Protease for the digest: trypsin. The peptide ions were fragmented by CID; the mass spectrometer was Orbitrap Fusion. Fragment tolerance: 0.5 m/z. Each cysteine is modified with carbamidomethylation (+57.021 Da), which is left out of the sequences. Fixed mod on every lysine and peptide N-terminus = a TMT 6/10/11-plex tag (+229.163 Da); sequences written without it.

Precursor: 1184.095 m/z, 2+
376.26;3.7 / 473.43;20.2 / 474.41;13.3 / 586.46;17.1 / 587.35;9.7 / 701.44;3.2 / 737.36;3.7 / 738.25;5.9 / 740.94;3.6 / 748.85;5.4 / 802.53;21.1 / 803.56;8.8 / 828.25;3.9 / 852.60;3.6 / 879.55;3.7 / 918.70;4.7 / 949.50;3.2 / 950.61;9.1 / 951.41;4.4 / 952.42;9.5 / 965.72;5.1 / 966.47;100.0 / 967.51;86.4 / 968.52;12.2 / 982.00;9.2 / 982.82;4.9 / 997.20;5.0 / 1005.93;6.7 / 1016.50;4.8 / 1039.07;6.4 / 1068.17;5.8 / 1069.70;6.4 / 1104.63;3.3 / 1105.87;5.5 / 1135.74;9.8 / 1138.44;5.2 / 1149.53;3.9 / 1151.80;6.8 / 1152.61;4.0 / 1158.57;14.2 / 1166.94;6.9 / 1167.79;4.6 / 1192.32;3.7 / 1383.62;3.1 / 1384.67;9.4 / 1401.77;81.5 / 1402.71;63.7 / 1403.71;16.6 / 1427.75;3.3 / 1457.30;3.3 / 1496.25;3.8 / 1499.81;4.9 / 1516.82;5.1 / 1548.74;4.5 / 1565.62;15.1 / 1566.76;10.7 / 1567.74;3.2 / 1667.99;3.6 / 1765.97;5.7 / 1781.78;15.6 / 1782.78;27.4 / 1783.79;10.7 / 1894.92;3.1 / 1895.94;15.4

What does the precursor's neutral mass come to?
Computed: 2366.175 Da. Method: (m/z − 1.00728) × 2.

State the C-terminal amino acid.
That is lysine (K).

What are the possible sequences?
QHLENDPGSNEDTDIPK, probability 99%

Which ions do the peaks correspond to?
y1 at 376.26; y2 at 473.43; y3 at 586.46; y4 at 701.44; y5 at 802.53; y11 at 1401.77; y12 at 1516.82; b4 at 737.36; b6 at 966.47; b12 at 1565.62; b14 at 1781.78; b15 at 1894.92; y11-17 at 1384.67; y12-17 at 1499.81; b6-17 at 949.50; b12-17 at 1548.74; y5 M+1 at 803.56; y11 M+1 at 1402.71; b12 M+1 at 1566.76

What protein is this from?
Thioredoxin-like protein 1 (TXNL1, O43396), residues 105 to 121.

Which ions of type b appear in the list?
b4, b6, b12, b14 and b15.

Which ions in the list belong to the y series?
y1, y2, y3, y4, y5, y11 and y12.